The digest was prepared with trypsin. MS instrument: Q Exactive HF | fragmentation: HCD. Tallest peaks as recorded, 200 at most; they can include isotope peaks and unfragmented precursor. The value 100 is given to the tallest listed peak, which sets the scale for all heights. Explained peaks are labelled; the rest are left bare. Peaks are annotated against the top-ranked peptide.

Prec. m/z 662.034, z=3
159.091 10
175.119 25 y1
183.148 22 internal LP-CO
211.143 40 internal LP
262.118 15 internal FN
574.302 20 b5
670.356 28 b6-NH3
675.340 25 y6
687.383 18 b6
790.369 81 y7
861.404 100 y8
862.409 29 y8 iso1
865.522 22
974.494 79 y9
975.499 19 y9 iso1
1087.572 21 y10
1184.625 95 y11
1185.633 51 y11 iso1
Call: QLAFNLLPLLADEQGSVR [0.99]
Elemental formula: C89H146N24O27
Calculated mass: 1983.0789 Da
Explained intensity: 95%
Cleavages seen: 9 of 17
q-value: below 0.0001
Residues the ladder does not order: Q1-N5, E13-V17